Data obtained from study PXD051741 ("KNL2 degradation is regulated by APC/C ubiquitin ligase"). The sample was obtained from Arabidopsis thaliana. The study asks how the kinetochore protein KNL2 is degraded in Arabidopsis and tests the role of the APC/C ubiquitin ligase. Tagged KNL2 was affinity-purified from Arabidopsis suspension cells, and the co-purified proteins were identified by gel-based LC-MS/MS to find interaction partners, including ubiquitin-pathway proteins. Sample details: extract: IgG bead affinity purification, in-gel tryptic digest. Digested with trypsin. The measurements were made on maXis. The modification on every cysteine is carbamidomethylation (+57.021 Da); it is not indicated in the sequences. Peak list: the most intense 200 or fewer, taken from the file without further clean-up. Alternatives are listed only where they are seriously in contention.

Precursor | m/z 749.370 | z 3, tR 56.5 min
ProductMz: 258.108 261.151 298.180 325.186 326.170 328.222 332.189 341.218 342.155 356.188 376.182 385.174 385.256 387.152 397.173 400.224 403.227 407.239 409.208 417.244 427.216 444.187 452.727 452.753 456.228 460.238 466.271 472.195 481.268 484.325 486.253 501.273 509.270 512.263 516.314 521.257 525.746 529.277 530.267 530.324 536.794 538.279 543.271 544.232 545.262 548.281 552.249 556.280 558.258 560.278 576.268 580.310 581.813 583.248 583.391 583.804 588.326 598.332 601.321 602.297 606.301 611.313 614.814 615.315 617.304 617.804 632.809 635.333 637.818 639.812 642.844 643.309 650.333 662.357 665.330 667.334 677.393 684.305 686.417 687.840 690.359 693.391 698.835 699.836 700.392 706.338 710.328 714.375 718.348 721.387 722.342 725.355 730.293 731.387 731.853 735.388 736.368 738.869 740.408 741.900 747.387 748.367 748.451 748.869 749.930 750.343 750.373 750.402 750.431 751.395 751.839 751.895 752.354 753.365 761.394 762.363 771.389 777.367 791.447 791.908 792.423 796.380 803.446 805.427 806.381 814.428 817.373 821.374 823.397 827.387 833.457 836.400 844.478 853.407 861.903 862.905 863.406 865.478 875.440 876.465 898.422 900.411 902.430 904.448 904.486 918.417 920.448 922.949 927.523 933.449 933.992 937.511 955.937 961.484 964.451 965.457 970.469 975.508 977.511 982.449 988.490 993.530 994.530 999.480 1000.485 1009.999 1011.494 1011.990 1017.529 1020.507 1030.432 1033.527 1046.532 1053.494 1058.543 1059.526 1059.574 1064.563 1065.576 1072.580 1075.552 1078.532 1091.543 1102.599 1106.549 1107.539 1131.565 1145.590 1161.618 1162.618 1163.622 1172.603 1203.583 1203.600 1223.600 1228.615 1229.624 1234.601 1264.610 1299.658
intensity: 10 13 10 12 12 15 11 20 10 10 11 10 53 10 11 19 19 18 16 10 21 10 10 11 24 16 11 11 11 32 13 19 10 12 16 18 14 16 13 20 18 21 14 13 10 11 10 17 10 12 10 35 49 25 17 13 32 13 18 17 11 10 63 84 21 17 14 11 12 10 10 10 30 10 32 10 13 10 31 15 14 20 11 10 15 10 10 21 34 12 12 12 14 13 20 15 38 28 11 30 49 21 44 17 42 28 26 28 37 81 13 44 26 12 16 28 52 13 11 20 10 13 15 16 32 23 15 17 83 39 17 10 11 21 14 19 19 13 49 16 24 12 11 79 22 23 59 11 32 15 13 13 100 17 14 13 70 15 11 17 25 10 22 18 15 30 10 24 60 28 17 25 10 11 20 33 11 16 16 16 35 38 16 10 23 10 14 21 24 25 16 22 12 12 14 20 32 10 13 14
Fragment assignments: 261.151 (y2 +NK), 332.189 (y3 +A), 403.227 (y4 +A), 516.314 (y5 +L), 686.417 (y7 +GL), 833.457 (y8 +M[Oxidation]), 904.486 (y9 +A), 452.753 (y9^2), 583.804 (y11^2 +FD), 1223.600 (y12 +G), 777.367 (y16^2), 961.484 (y20^2), 1009.999 (y21^2 +P), 325.186 (b3 +NLP), 509.270 (b5 +PS), 580.310 (b6 +A), 693.391 (b7 +I), 904.448 (y19-NH3^2)
ID: NLPPSAIGDSAGFDAM[Oxidation]GLLAANK
Confidence in the match: likely